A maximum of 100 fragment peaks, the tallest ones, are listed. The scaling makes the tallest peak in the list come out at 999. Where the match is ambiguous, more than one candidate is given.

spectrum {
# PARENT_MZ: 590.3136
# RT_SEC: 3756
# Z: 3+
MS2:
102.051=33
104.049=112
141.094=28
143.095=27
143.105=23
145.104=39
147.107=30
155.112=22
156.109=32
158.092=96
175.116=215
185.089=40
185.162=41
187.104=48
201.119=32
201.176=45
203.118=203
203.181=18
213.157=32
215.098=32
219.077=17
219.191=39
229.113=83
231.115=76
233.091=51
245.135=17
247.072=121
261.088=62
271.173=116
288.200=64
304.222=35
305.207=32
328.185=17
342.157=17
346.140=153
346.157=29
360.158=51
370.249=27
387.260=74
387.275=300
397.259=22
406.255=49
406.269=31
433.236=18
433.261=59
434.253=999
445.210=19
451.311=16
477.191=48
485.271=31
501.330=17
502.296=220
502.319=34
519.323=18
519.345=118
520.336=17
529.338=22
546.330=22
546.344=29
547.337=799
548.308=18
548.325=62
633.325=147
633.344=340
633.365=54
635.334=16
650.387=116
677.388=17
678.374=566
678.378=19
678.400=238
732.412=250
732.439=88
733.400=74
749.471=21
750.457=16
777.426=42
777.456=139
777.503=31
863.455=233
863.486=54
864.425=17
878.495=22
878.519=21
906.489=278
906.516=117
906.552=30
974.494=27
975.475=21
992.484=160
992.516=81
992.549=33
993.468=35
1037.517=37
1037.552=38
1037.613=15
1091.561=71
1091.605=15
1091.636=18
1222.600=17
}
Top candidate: (itraq8)-EIMVEMVMDVLR
Confidence: confident
Mods: an iTRAQ 8-plex tag on the N-terminus | Molecular formula: C69[13C]7H133N18[15N]O22S3 | Calculated monoisotopic mass: 1767.9240 Da | Error: -2.8 ppm | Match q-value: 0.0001 | Observed mass: 1767.919 Da | Order not fixed by the main ion series: none
Peak annotations: 175.116 -> y1, 288.200 -> y2, 387.275 -> y3, 502.296 -> y4, 633.344 -> y5, 732.412 -> y6, 863.455 -> y7, 992.484 -> y8, 1091.561 -> y9, 1222.600 -> y10, 434.253 -> b1, 547.337 -> b2, 678.378 -> b3, 777.456 -> b4, 906.489 -> b5, 1037.517 -> b6, 158.092 -> y1-NH3, 271.173 -> y2-NH3, 370.249 -> y3-NH3, 485.271 -> y4-NH3, 974.494 -> y8-H2O, 975.475 -> y8-NH3, 529.338 -> b2-H2O, 406.255 -> a1, 519.345 -> a2, 650.387 -> a3, 878.495 -> a5, 219.077 -> internal MD-CO, 231.115 -> internal MV, 247.072 -> internal MD, 261.088 -> internal EM, 328.185 -> internal DVL, 346.140 -> internal VMD, 360.158 -> internal MVE, 445.210 -> internal VMDV

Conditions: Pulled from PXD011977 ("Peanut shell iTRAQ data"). Sample: Arachis hypogaea. Experimental condition: run type: fraction series; material: shell; extract: high-pH reversed-phase peptide fraction; itraq channels: mixed treatment conditions. Enzymatic digestion was performed using trypsin. Instrument: TripleTOF 5600.